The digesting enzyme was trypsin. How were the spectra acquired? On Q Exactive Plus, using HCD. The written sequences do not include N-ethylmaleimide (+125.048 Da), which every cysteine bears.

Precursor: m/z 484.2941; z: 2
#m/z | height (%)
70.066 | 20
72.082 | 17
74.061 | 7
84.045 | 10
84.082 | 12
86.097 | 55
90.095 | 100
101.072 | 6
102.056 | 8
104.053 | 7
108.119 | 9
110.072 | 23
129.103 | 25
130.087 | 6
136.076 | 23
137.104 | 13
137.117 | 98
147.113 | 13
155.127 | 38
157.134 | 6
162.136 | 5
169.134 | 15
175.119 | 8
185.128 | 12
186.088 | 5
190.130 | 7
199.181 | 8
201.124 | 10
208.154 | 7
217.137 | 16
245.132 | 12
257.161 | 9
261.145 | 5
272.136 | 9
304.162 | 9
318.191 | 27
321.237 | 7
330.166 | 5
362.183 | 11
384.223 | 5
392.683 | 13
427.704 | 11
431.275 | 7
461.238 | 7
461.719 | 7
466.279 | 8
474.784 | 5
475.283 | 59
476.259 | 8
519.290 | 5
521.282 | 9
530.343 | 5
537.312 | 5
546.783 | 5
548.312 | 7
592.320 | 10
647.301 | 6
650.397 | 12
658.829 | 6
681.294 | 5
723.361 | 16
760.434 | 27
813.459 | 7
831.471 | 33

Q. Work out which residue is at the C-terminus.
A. Lysine (K)

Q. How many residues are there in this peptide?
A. A total of 8 residues.

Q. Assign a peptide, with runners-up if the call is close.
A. K[+8.0142]ATEVIYK[+8.0142] (99%)

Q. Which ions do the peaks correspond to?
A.
  155.13 y_1
  318.19 y_2
  431.28 y_3
  530.34 y_4
  760.43 y_6
  831.47 y_7
  208.15 b_2
  537.31 b_5
  650.40 b_6
  813.46 b_7
  137.12 y_1-H2O
  257.16 y_4-NH3²⁺
  330.17 internal TEV
  72.08 Imm-V
  74.06 Imm-T
  84.05 Imm-E-H2O
  86.10 Imm-L/I
  102.06 Imm-E
  136.08 Imm-Y

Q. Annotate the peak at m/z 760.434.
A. That's y_6 at m/z 760.434, in other words the last 6 residues (TEVIYK), charge 1+.

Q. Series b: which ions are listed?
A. b2, b5, b6 and b7.

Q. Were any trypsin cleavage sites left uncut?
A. No missed sites.